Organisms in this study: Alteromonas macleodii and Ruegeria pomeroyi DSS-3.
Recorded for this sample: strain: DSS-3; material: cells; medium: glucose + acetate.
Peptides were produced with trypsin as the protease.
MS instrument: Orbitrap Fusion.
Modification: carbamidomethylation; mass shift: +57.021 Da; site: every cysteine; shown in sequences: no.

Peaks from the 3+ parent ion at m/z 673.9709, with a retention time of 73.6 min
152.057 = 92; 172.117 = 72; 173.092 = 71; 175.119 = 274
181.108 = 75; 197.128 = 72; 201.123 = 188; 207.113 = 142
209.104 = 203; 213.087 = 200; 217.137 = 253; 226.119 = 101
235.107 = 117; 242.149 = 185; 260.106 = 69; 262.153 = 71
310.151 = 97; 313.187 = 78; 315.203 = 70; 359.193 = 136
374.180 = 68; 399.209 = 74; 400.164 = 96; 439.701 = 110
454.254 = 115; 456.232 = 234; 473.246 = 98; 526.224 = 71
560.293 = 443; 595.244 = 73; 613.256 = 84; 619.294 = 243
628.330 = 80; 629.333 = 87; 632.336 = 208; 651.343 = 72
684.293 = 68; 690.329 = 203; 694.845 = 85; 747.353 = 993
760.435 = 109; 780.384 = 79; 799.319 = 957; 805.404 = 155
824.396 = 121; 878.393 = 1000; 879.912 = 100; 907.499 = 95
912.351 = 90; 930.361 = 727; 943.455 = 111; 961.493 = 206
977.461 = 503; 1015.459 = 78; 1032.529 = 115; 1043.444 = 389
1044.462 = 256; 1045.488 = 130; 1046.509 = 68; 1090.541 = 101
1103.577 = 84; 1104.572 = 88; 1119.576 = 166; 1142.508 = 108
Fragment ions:
| m/z | ion |
|---|---|
| 175.119 | y1 |
| 262.153 | y2 |
| 399.209 | y3 |
| 456.232 | y4 |
| 619.294 | y5 |
| 690.329 | y6 |
| 747.353 | y7 |
| 374.180 | y7 2+ |
| 878.393 | y8 |
| 439.701 | y8 2+ |
| 977.461 | y9 |
| 1090.541 | y10 |
| 209.104 | b2 |
| 310.151 | b3 |
| 526.224 | b5 |
| 613.256 | b6 |
| 684.293 | b7 |
| 799.319 | b8 |
| 400.164 | b8 2+ |
| 930.361 | b9 |
| 1043.444 | b10 |
| 1142.508 | b11 |
| 595.244 | b6-H2O |
| 912.351 | b9-H2O |
| 181.108 | a2 |
| 173.092 | int(AT) |
| 207.113 | int(AY-CO) |
| 235.107 | int(AY) |
| 260.106 | int(MGA) |
Putative peptide: HATDTSADMLVMGAYGHSR
Estimated probability: 99%
PTMs: none
Formula: C83H130N26O29S2
Mass error: -1.5 ppm
Matched intensity: 61%
Bond coverage: 16 of 18
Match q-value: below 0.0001
From protein: Universal stress protein family protein (SPO3527, Q5LMN6)
Neutral mass: 2018.891 Da
Residues the ladder does not order: H1-A2, D4-T5
Another precursor seems to contribute: DIPDFKAGDTIR, 2+, precursor 674.35. Ions: y6 632.336, y7 760.435, y8 907.499, y10 1119.576